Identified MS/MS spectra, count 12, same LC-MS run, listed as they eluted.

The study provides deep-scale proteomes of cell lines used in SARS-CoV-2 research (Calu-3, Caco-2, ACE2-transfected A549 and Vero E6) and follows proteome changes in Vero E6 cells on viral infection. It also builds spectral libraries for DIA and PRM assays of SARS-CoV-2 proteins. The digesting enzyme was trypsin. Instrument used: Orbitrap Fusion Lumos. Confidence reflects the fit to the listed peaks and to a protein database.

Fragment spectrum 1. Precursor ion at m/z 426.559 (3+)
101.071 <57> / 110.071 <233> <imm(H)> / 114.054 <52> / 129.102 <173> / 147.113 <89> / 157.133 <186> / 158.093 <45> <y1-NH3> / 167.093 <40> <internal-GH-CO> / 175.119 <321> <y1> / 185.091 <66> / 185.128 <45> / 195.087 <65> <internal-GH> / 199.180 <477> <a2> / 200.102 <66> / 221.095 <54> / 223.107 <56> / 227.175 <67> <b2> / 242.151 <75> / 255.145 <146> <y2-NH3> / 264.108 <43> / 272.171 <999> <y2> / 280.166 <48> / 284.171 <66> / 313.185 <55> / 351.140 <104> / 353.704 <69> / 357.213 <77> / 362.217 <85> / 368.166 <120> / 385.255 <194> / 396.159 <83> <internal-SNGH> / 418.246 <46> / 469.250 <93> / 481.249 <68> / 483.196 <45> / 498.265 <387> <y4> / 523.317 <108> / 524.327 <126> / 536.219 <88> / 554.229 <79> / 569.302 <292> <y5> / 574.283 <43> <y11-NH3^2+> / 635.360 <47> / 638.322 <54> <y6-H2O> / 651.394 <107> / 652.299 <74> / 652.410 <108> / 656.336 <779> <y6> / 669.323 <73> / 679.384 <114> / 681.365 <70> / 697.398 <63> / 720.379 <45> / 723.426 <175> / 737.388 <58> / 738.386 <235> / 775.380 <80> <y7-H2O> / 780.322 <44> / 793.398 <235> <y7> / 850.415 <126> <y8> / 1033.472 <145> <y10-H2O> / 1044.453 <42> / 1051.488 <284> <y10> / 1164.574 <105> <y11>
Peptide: LLSNGHSAPEPR
Confidence: high
Chemical formula: C54H88N18O18
Explained intensity: 58%

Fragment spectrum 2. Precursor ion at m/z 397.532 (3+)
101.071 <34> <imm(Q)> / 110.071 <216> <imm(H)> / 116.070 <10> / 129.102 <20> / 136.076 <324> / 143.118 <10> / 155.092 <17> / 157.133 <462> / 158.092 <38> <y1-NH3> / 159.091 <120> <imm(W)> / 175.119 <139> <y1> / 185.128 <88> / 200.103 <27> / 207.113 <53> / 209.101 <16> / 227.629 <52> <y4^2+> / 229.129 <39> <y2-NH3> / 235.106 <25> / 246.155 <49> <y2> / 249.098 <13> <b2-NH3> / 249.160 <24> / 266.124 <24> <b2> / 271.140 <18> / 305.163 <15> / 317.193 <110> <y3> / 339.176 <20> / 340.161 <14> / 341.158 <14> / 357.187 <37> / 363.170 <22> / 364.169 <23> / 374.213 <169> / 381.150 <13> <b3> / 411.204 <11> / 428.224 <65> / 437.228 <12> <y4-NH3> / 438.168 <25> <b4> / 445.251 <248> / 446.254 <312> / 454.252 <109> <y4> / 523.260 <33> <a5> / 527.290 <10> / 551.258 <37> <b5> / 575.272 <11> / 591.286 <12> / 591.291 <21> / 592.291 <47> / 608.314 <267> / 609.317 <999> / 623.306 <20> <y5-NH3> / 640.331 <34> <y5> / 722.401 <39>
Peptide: HQDGLWHAAR
Confidence: high
Chemical formula: C52H75N19O14
Explained intensity: 24%

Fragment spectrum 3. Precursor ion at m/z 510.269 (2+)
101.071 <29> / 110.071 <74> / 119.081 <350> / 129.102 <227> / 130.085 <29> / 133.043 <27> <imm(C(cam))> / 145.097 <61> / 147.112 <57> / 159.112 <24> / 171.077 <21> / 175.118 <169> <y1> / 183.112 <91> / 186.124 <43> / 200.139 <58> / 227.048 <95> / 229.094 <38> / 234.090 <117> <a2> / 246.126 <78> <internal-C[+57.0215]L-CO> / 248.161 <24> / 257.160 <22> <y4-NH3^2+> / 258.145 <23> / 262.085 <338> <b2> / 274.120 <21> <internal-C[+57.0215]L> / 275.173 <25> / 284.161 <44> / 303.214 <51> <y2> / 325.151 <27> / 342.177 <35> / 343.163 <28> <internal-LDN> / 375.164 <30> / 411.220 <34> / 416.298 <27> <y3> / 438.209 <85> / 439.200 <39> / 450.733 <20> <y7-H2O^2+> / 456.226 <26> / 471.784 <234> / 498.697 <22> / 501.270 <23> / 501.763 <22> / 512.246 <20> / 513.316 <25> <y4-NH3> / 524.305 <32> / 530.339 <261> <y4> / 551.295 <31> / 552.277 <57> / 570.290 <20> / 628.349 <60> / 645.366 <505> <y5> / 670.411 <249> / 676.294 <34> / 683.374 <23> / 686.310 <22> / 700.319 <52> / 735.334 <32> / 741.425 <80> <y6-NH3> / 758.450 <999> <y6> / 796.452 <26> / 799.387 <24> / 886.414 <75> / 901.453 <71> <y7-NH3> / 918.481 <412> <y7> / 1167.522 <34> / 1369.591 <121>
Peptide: TC[+57.0215]LDNLKR
Confidence: high
Chemical formula: C41H74N14O14S
Explained intensity: 54%
Another precursor seems to contribute: QVNNLVDSSGHSVGC[+57.0215]HAQK/4 at m/z 509.99, with y1 = 147.112, y2 = 275.173, b3 = 342.177, y6 = 700.319, y7 = 799.387, y8 = 886.414, y11 = 1167.522, y13 = 1369.591

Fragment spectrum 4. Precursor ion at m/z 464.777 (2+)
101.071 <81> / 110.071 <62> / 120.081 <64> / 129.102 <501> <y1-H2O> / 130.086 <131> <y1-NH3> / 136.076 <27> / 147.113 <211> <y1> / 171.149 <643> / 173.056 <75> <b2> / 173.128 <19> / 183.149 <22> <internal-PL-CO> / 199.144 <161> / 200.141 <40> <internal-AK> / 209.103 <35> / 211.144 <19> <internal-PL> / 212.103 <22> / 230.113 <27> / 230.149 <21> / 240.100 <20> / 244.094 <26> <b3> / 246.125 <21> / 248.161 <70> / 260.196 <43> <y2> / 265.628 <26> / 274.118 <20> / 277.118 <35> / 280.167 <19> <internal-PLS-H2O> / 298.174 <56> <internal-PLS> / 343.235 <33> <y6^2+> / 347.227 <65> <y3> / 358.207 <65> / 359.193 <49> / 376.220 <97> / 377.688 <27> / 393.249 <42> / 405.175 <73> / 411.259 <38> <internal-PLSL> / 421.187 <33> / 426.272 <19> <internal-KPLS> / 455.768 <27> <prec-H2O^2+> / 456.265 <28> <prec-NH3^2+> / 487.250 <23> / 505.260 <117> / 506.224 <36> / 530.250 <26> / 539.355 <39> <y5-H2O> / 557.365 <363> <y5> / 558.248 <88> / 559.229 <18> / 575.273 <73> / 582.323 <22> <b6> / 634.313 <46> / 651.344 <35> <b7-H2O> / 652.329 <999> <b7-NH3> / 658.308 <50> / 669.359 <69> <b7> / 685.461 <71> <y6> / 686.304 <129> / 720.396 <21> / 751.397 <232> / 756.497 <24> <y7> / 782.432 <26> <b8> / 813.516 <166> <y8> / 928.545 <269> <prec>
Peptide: DGAKPLSLK
Confidence: high
Chemical formula: C41H73N11O13
Explained intensity: 57%

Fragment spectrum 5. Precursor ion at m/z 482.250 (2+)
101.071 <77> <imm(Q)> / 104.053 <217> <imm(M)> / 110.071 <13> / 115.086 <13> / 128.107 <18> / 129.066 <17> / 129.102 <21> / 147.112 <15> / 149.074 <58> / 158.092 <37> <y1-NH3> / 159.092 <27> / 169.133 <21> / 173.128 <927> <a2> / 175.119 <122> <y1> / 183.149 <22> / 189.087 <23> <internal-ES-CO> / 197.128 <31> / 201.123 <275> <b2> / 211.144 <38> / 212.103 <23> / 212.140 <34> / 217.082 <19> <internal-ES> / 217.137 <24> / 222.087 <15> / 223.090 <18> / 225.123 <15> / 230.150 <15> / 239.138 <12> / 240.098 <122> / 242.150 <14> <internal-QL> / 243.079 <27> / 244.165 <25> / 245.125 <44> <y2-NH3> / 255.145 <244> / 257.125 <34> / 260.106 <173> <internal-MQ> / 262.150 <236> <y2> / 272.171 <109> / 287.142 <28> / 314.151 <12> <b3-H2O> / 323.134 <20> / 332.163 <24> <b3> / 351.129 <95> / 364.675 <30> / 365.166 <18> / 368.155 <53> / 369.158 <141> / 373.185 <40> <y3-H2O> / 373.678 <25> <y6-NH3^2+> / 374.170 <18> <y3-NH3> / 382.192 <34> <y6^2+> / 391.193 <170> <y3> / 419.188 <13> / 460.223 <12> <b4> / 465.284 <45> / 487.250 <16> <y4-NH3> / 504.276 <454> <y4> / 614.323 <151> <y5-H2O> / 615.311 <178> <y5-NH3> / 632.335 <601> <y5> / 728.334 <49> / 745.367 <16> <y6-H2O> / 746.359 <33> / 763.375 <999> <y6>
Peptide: SLMQLESR
Confidence: high
Chemical formula: C39H70N12O14S
Explained intensity: 76%

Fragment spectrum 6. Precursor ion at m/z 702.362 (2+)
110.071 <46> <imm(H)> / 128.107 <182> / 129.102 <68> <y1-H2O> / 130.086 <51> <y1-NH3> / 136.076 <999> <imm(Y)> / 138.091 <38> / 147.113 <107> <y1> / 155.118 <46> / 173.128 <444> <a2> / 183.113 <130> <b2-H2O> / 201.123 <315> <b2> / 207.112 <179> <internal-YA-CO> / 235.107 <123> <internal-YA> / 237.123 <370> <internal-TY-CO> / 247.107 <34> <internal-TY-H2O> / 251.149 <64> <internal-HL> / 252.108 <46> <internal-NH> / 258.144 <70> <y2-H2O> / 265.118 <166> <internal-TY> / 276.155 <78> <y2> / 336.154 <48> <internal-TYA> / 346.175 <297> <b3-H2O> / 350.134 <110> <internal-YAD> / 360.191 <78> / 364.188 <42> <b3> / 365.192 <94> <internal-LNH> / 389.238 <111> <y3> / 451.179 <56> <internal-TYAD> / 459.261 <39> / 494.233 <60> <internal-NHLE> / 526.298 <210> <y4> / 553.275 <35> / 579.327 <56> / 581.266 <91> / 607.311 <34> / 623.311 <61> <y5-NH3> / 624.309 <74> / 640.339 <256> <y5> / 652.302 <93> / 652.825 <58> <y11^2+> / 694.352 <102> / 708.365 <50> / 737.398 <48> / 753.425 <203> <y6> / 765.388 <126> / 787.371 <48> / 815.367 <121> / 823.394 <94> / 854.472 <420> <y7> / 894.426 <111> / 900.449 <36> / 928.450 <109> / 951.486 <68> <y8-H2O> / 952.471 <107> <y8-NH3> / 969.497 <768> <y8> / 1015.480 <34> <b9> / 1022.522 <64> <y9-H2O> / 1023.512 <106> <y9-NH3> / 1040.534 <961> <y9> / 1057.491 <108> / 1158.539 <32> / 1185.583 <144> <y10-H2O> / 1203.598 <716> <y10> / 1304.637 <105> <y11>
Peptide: VTYADTLNHLEK
Confidence: high
Chemical formula: C62H98N16O21
Explained intensity: 83%

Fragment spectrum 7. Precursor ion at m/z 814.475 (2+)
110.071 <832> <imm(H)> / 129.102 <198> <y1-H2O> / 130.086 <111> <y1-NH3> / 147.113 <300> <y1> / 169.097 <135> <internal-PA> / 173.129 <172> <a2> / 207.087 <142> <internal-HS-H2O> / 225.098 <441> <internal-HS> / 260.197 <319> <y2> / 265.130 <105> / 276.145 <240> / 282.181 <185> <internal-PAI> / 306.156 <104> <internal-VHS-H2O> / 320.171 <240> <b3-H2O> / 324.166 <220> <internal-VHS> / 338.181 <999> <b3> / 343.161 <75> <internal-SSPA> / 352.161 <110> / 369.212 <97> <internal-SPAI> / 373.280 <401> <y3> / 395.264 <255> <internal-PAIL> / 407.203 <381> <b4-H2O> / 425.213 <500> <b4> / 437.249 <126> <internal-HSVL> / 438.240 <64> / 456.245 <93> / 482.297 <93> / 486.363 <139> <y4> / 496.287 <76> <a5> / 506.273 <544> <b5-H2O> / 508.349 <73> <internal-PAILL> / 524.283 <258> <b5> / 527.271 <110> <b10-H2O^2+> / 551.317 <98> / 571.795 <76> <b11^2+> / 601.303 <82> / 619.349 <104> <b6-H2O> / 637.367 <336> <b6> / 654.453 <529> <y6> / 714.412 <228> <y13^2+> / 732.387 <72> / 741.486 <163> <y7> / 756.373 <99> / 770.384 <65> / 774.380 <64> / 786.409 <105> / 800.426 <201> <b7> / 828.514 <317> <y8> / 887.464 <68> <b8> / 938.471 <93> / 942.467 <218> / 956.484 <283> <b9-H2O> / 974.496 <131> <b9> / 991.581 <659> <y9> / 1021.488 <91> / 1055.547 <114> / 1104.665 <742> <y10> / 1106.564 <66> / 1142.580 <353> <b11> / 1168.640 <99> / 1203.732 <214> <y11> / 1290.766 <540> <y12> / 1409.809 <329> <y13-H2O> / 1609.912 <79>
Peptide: TVHSVLYSSPAILLK
Confidence: high
Chemical formula: C76H126N18O21
Explained intensity: 86%

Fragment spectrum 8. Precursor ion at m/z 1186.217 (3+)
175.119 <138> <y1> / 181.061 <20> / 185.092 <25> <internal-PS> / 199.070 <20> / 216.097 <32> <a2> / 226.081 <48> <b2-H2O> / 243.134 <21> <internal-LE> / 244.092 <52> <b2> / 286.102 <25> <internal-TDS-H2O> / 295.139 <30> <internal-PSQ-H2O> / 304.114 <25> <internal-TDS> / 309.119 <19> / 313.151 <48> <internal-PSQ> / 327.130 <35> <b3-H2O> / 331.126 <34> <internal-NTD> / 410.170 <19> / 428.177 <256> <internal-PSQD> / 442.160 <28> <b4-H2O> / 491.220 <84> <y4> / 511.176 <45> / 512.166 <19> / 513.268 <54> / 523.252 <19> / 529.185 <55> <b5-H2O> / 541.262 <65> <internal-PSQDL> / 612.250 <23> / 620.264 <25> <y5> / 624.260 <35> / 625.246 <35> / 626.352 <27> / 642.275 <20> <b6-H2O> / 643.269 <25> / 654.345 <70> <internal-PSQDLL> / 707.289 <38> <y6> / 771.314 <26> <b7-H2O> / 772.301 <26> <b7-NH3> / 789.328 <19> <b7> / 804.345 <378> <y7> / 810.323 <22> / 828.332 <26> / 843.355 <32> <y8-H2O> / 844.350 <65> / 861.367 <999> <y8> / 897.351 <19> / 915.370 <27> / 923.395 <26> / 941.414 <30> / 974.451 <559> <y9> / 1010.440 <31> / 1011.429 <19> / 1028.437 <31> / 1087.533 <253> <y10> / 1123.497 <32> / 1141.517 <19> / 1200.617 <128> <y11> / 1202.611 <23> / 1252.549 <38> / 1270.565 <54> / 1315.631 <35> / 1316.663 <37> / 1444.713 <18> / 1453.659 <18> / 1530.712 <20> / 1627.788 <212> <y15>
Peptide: ENTDSLELSC[+57.0215]LNHSESLPSQDLLLGPSESNDR
Confidence: fairly high
Chemical formula: C145H234N42O60S
Explained intensity: 80%

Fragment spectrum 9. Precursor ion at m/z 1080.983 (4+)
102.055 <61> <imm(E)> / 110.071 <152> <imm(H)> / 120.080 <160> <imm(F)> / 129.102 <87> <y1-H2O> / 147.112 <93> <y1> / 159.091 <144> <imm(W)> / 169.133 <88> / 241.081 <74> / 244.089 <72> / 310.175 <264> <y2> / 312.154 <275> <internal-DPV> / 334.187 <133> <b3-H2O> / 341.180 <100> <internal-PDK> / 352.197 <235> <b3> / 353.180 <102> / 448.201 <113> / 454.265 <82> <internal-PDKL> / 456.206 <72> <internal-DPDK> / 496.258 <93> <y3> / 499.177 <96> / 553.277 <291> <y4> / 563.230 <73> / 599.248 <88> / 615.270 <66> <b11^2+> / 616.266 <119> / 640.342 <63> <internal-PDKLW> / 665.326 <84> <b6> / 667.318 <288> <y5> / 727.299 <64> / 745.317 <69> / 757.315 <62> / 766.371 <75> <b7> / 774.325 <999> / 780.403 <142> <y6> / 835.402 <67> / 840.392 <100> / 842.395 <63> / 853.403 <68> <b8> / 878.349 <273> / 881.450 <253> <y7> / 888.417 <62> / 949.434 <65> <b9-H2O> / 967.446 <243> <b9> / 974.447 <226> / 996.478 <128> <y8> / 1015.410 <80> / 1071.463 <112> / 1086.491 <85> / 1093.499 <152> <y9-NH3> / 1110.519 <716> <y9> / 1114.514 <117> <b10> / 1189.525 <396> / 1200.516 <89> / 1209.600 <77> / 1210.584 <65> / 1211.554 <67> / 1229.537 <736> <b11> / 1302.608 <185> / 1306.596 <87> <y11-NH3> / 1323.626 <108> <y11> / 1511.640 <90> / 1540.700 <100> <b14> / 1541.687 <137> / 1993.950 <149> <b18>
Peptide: ITHPTDTSNFDPVDPDKLWSDDNEEENVNDTLNGWYK
Confidence: high
Chemical formula: C188H270N48O70
Explained intensity: 58%

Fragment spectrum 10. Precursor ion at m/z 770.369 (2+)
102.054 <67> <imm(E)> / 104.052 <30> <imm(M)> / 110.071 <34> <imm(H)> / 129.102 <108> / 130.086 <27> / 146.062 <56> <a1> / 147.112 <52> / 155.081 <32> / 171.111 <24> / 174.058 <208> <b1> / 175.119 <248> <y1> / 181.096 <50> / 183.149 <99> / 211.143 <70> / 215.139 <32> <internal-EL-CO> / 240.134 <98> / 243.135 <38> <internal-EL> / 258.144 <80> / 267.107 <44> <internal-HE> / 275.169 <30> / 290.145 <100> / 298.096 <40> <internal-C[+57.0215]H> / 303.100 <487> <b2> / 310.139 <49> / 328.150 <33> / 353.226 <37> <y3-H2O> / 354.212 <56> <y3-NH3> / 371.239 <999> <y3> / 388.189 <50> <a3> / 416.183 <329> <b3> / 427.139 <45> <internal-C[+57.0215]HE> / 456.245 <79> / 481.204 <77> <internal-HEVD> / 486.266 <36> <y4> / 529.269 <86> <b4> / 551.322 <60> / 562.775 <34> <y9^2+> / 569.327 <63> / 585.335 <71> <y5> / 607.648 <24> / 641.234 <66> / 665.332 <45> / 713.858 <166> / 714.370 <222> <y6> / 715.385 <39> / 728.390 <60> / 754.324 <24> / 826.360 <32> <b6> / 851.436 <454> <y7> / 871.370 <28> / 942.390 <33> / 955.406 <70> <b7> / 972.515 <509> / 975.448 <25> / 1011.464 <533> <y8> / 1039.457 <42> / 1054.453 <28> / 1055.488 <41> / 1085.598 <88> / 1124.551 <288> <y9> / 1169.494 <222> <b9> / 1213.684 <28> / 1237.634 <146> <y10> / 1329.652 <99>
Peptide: [+42.0106]-MELLC[+57.0215]HEVDPVR
Confidence: high
Chemical formula: C65H106N18O21S2
Explained intensity: 68%

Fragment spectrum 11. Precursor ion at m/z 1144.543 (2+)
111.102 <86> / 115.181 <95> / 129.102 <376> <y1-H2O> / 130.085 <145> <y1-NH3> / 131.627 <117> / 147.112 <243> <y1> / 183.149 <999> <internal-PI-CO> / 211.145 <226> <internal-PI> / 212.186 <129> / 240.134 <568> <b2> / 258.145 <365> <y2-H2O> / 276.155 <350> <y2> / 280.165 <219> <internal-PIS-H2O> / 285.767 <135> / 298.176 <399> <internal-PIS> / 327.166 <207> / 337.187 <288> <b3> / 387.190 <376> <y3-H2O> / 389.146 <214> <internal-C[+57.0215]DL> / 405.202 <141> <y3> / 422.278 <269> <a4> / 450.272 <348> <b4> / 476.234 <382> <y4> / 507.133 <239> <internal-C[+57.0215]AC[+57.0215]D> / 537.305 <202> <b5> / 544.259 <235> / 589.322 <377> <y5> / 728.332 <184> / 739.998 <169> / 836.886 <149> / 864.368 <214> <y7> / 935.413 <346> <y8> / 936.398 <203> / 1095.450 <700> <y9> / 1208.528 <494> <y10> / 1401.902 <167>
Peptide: [-17.0265]-QKPISIDSDLLC[+57.0215]AC[+57.0215]DLAEEK
Confidence: high
Chemical formula: C96H158N24O36S2
Explained intensity: 82%

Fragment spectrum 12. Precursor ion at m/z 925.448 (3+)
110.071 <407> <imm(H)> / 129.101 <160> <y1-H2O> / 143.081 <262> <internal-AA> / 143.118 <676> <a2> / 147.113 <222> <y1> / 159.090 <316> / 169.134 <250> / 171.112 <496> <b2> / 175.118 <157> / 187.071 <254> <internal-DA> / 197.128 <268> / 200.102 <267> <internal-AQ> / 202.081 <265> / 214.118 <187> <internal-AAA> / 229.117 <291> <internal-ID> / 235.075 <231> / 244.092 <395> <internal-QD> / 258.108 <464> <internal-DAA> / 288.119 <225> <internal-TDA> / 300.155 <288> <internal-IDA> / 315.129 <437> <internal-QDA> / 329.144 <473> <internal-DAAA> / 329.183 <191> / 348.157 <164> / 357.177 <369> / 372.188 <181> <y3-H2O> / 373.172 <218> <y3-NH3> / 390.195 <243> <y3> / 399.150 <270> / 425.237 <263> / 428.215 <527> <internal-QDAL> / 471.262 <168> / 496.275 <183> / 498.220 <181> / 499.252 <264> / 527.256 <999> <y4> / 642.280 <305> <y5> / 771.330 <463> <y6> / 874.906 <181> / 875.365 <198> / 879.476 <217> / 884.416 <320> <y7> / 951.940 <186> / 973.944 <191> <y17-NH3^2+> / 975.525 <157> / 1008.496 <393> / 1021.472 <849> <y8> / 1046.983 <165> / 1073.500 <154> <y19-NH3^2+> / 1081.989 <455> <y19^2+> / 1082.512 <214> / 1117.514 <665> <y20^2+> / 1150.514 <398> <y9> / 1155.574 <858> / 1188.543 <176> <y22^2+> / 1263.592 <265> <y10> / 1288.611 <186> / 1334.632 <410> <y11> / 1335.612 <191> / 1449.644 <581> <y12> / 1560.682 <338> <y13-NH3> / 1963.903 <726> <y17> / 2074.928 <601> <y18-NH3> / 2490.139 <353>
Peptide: GLIDAAAAQTDAVQDALEHLEDHQDK
Confidence: high
Chemical formula: C116H184N34O45
Explained intensity: 68%